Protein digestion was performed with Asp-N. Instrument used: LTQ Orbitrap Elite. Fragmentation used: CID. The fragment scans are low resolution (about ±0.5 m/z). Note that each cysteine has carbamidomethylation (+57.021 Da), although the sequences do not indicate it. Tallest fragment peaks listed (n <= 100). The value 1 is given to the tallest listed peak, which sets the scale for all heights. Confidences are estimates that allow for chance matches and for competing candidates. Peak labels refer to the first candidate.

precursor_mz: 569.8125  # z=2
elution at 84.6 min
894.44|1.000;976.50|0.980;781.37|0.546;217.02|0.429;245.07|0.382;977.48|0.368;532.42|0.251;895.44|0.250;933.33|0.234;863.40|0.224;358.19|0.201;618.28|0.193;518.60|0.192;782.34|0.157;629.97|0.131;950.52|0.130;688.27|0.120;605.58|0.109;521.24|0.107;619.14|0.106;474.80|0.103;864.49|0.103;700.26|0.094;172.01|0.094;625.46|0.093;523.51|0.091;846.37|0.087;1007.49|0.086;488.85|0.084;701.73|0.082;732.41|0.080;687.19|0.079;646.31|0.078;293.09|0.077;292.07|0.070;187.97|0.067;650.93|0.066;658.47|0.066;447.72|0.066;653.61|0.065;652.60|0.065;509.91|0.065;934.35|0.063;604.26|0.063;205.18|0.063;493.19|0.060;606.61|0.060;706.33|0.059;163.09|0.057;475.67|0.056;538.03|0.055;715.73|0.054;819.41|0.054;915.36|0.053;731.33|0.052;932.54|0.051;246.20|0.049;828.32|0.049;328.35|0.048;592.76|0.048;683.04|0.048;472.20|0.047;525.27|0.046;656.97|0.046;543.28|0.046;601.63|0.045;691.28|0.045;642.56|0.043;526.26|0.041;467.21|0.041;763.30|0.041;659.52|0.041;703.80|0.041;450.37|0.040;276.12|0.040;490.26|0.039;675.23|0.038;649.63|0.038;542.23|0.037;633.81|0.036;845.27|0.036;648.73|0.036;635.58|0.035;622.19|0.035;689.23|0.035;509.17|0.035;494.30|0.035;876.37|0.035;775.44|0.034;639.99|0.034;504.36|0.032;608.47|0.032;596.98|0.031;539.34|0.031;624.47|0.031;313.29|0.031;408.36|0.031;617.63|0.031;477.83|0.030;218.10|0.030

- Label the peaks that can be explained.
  {"y2": 163.09, "y3": 276.12, "y5": 490.26, "y6": 618.28, "y7": 781.37, "y8": 894.44, "y9": 1007.49, "b2": 245.07, "b3": 358.19, "b4": 521.24, "b7": 863.40, "b8": 976.50, "b8++": 488.85, "b9++": 532.42, "y5-H2O": 472.20, "b7-NH3": 846.37, "a2": 217.02, "a4": 493.19, "y7 M+1": 782.34, "b7 M+1": 864.49, "y8 M+1": 895.44, "b8 M+1": 977.48}

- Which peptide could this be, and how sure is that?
  MLLYKDVISG
How sure: 99%

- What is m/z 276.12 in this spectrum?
  m/z 276.12 is due to y3, that is, the last 3 residues (ISG), charge 1+.

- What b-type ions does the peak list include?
  b2, b3, b4, b7, b8 and b9.

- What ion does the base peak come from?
  m/z: 894.44 | Ion: y8 | Description: the last 8 residues (LYKDVISG), charge 1+